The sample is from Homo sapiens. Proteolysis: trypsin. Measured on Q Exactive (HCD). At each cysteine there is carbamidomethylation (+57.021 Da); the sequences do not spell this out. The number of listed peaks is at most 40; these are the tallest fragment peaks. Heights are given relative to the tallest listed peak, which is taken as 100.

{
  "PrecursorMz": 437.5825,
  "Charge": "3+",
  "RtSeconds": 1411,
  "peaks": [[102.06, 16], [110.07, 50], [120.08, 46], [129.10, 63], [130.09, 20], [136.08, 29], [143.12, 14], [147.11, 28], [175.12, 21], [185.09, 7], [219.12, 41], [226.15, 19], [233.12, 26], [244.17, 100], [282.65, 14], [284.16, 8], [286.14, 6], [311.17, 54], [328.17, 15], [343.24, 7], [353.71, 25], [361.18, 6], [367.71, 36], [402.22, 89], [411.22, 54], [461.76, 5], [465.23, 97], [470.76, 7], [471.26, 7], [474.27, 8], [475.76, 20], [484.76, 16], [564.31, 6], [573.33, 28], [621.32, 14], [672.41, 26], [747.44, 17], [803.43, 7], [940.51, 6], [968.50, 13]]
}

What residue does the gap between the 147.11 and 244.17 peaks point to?
The peaks are 97.06 apart, matching proline (P) with residue mass 97.05.

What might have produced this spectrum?
1. RNGHVGISFVPK	very strong, 99%

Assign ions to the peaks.
110.07 [Imm-H] | 120.08 [Imm-F] | 129.10 [y1-H2O] | 130.09 [y1-NH3] | 147.11 [y1] | 226.15 [y2-H2O] | 233.12 [b4(2+)] | 244.17 [y2] | 282.65 [b5(2+)] | 311.17 [b6(2+)] | 328.17 [b3] | 343.24 [y3] | 367.71 [b7(2+)] | 402.22 [b8-H2O(2+)] | 411.22 [b8(2+)] | 465.23 [b4] | 475.76 [b9-H2O(2+)] | 484.76 [b9(2+)] | 564.31 [b5] | 621.32 [b6] | 672.41 [y6-H2O] | 747.44 [y7] | 803.43 [b8-H2O] | 940.51 [a9] | 968.50 [b9]

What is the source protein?
Filamin-A (FLNA, P21333), residues 2003 to 2014.

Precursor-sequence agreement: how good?
The theoretical m/z is 437.5824, which gives an error of +0.1 ppm.

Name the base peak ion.
What appears at m/z 244.17 is y2, namely the last 2 residues (PK), charge 1+.